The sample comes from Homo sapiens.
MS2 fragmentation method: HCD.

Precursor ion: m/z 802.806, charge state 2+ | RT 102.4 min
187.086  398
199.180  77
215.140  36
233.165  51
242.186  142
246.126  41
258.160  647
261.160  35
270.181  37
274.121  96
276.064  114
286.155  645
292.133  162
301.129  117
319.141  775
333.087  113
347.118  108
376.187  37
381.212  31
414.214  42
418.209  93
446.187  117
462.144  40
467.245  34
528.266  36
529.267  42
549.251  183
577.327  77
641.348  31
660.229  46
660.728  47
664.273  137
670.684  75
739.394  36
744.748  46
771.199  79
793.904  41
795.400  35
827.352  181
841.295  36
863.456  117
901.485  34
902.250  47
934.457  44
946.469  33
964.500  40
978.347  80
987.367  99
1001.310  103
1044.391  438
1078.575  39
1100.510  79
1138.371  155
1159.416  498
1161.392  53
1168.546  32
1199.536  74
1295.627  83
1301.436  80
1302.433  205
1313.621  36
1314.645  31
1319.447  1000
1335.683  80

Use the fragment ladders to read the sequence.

The neutral mass is 1603.597 Da for the 2+ precursor at m/z 802.806.

y ions: C-terminus first, starting mass water plus a proton (19.018):
y2 319.141: +300.123 = perhaps H + Y, or N + W (order unknown)
y3 418.209: +99.068 = V
y4 549.251: +131.042 = M
y5 664.273: +115.022 = D
y6 827.352: +163.079 = Y
y7 987.367: +160.015 = C(+57.02)
y8 1044.391: +57.024 = G
y9 1159.416: +115.025 = D
y10 1319.447: +160.031 = C(+57.02)
Last y -> MH+ (whole peptide): 285.16 = perhaps E + R, or V + W (order unknown)

Starting from a proton (1.007), the b series reads from the N-terminus:
b2 286.155: +285.148 = perhaps E + R, or V + W (order unknown)
b3 446.187: +160.032 = C(+57.02)

So far the sequence reads (285.148 Da)C(+57.02)DGC(+57.02)YDMV(300.123 Da), with masses in place of the unread parts.

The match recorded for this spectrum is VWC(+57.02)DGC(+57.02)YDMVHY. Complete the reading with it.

285.148: VW, 285.148 by calculation
300.123: HY, 300.122 by calculation
The whole peptide comes to 1603.589 Da, against 1603.597 measured.

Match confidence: near certain, 99%
Matched peaks: y10 at 1319.447, y2 at 319.141, a2 at 258.160, b2 at 286.155, y9 at 1159.416, y8 at 1044.391, y4 at 549.251, y6 at 827.352, y5 at 664.273, y2-H2O at 301.129, b3 at 446.187, C(+57.02)D internal at 276.064, C(+57.02)DG internal at 333.087, WC(+57.02) internal at 347.118, y7 at 987.367, y3 at 418.209, y10-H2O at 1301.436, y10++ isotope at 660.728, y10++ at 660.229, WC(+57.02)D internal at 462.144